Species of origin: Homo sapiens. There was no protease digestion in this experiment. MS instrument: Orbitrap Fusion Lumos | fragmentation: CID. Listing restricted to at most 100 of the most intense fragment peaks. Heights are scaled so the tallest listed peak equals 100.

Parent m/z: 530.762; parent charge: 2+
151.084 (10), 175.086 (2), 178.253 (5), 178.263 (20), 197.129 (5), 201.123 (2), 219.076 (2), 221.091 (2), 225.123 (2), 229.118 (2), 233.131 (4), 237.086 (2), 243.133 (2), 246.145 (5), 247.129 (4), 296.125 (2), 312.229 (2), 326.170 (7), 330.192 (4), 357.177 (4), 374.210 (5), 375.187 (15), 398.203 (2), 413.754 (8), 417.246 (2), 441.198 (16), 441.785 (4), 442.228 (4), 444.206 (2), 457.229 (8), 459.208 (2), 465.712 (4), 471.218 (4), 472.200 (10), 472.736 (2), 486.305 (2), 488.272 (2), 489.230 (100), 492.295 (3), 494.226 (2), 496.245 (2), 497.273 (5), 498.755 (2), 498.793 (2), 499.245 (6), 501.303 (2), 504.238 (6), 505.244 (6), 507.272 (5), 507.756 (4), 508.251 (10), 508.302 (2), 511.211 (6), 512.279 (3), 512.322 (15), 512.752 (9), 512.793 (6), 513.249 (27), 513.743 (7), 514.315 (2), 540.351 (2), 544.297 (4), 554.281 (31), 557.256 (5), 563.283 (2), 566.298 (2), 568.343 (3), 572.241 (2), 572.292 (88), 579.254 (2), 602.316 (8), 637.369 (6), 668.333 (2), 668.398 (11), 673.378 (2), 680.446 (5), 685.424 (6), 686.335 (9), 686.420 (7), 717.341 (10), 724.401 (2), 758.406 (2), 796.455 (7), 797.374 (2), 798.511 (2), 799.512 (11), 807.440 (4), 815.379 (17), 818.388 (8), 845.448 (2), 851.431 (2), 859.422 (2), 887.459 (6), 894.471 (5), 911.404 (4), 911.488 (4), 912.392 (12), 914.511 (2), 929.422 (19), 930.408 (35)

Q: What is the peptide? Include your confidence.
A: EITDINENI
Conf.: 99%
Competing matches: none

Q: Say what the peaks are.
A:
- y4, 489.23
- b5, 572.29
- b5-H2O, 554.28
- b8, 929.42
- b7, 815.38
- b4-H2O, 441.20
- y3, 375.19
- b8-NH3, 912.39
- y4-NH3, 472.20
- y6, 717.34
- b6, 686.34
- y7, 818.39
- y5, 602.32
- b3-H2O, 326.17
- y2, 246.15
- y4-H2O, 471.22
- a5, 544.30
- b8-H2O, 911.40
- y3-H2O, 357.18
- b4, 459.21
- b2, 243.13
- internal TDIN, 444.21
- b7-H2O, 797.37
- b2-H2O, 225.12
- y2-NH3, 229.12

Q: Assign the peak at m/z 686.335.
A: The peak at m/z 686.335 is assigned to b6, which represents the first 6 residues (EITDIN), charge 1+.